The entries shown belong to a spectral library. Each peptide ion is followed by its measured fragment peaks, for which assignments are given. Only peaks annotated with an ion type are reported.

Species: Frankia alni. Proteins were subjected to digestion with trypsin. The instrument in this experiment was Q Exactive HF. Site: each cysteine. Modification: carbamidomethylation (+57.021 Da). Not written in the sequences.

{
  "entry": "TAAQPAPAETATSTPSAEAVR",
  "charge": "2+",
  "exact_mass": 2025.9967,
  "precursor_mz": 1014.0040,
  "ions": [[141.101,4,"internal PA-CO"],[145.097,17,"a2"],[169.097,5,"internal PA"],[173.092,35,"b2"],[175.119,5,"y1"],[200.103,25,"internal AQ"],[244.129,23,"b3"],[266.151,4,"internal PAP"],[297.153,5,"internal AQP"],[298.139,4,"internal PAE"],[337.186,5,"internal PAPA"],[345.225,6,"y3"],[372.185,22,"b4"],[452.213,4,"b5-NH3"],[540.277,8,"b6"],[729.388,37,"y7"],[735.360,6,"y15-H2O++"],[744.372,26,"y15++"],[828.415,40,"y17++"],[883.434,16,"y18-H2O++"],[917.460,19,"y9"],[1018.520,26,"y10"],[1089.552,19,"y11"],[1190.616,26,"y12"],[1319.635,14,"y13"],[1487.736,99,"y15"],[1558.764,6,"y16"],[1655.815,100,"y17"]]
}
Match confidence: 99%

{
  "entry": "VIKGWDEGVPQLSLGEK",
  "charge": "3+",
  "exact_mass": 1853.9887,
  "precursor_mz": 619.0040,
  "ions": [[129.102,20,"y1-H2O"],[130.086,5,"y1-NH3"],[147.112,8,"y1"],[159.091,2,"imm W"],[173.128,5,"internal LS-CO"],[185.165,17,"a2"],[198.124,5,"internal PQ-CO"],[201.123,3,"internal LS"],[213.160,8,"b2"],[226.118,22,"internal PQ"],[242.149,5,"internal QL"],[333.176,5,"y3"],[339.201,6,"internal PQL"],[426.233,3,"internal PQLS"],[427.734,13,"y8-NH3++"],[436.248,100,"y8++"],[443.227,3,"b8++"],[446.265,4,"y4"],[487.229,2,"internal KGWD"],[533.292,14,"y5"],[584.351,2,"b5"],[646.378,27,"y6"],[699.379,5,"b6"],[774.436,13,"y7"],[867.431,2,"b8-H2O"],[871.489,89,"y8"],[885.447,30,"b8"],[956.519,3,"a9"],[984.519,10,"b9"]]
}
Match confidence: 99%